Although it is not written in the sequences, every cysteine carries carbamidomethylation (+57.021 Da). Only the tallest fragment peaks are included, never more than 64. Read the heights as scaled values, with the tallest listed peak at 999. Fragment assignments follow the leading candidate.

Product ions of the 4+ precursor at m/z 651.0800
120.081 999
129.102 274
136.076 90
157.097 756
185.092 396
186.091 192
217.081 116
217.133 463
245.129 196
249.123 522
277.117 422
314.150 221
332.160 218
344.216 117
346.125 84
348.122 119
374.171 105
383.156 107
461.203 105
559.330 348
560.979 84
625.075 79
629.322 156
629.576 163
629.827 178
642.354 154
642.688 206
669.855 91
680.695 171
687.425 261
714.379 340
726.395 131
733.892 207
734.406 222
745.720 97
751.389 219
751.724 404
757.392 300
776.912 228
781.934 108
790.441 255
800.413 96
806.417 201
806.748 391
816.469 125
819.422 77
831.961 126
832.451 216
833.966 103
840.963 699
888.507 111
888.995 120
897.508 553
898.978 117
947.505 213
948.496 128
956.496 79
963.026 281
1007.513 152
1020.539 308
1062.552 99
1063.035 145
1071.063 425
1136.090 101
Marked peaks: immonium F = 120.081, y1-H2O = 129.102, immonium Y = 136.076, a2 = 157.097, b2 = 185.092, TD internal = 217.081, PF-CO internal = 217.133, PF internal = 245.129, FE-CO internal = 249.123, FE internal = 277.117, b3-H2O = 314.150, b3 = 332.160, y6^2 = 344.216, ETD internal = 346.125, TDM internal = 348.122, PFE internal = 374.171, b4 = 461.203, y5 = 559.330, y14^3 = 560.979, y21^4 = 629.322, y21^4 isotope = 629.576, y21^4 2nd isotope = 629.827, y16^3 = 642.354, y16^3 isotope = 642.688, y17^3 = 680.695, y6 = 687.425, y18^3 = 714.379, y12^2 = 733.892, y19^3 = 757.392, y13-NH3^2 = 781.934, y13^2 = 790.441, y20^3 = 806.417, y20^3 isotope = 806.748, y7 = 816.469, y14-H2O^2 = 831.961, y14-NH3^2 = 832.451, y14^2 = 840.963, y15-H2O^2 = 888.507, y15-NH3^2 = 888.995, y15^2 = 897.508, y8 = 947.505, y16^2 = 963.026, y17^2 = 1020.539, y18-NH3^2 = 1062.552, y18^2 = 1071.063
Suggested sequence: SPFETDMLTLTRYVMEKGRQAK (90%)
Modified residues: none; Elemental formula: C113H185N31O35S2; Calculated monoisotopic mass: 2600.3091 Da; Precursor error: -7.0 ppm; Protein: Fructose-1,6-bisphosphatase isozyme 2 (FBP2, O00757); Neutral mass: 2600.291 Da; Order not fixed by the main ion series: T11-V14, G18-K22

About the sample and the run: Sample origin: Homo sapiens. Proteins were subjected to digestion with trypsin. Fragment ions were generated by HCD.